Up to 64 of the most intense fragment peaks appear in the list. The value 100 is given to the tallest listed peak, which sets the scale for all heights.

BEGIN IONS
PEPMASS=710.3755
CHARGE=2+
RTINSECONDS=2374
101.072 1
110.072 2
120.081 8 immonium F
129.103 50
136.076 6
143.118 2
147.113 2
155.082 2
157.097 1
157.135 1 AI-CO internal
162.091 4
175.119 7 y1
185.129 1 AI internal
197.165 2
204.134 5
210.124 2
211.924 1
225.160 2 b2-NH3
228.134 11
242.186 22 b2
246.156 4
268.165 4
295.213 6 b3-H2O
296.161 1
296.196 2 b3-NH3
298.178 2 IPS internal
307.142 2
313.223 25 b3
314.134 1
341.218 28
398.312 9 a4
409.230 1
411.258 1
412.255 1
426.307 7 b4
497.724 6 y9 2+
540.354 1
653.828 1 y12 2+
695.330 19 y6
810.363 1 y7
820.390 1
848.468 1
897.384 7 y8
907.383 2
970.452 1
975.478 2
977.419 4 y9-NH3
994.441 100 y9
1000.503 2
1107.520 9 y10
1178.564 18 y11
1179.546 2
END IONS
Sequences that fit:
  LKAIPSDGNFAMR - confident, 99%
Calculated monoisotopic mass: 1418.7340 Da
Mass error: +1.7 ppm
Explained intensity: 64%
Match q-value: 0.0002
Protein match: Aromatic-L-amino-acid decarboxylase (DDC, P20711)
Position in protein: 206-218
Organism: Homo sapiens
Observed mass: 1418.736 Da

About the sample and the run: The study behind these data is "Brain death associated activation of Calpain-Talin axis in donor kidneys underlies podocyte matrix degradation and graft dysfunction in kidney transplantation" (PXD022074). This one is from Homo sapiens. Recorded for this sample: run type: fraction series; material: kidney cortex biopsy, pooled; fraction: gel slice 13. Proteolytic enzyme: trypsin. The data come from Q Exactive HF.